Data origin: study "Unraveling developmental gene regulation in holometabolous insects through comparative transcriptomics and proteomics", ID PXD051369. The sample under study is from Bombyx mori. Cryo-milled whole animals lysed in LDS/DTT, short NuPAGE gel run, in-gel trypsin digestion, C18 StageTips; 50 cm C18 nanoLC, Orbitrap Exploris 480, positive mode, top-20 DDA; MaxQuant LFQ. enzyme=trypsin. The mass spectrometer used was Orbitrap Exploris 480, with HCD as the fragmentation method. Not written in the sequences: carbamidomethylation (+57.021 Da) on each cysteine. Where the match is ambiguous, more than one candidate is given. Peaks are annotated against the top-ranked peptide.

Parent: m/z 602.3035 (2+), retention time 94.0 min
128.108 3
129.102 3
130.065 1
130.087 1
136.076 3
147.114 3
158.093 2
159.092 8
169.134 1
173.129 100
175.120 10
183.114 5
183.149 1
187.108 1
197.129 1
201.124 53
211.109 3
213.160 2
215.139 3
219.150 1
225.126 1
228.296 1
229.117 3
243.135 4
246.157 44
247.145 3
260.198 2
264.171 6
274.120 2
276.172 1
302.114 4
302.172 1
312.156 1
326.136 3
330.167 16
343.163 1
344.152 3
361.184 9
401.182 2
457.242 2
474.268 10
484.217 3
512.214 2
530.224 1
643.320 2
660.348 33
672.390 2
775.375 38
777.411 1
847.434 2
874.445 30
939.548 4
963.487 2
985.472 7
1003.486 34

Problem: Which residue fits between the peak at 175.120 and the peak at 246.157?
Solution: Difference 71.037, in line with alanine (A) (residue mass 71.037).

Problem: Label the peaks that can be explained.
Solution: a_2 at 173.129 | b_2 at 201.124 | y_2 at 246.157 | y_6 at 775.375 | y_8 at 1003.486 | y_5 at 660.348 | y_7 at 874.445 | b_3 at 330.167 | y_1 at 175.120 | y_4 at 474.268 | y_3 at 361.184 | W immonium at 159.092 | y_8-H2O at 985.472 | b_2-H2O at 183.114 | int DW at 302.114 | int LE at 243.135 | int EV-H2O at 211.109 | int LE-CO at 215.139 | int EV at 229.117 | int DW-CO at 274.120 | y_1-NH3 at 158.093 | y_5-NH3 at 643.320 | int VDW at 401.182 | y_4-NH3 at 457.242 | int EVDW at 530.224 | int LE-H2O at 225.126 | b_3-H2O at 312.156 | a_3 at 302.172

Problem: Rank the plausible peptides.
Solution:
#1 SLEVDWLDAR - 0.99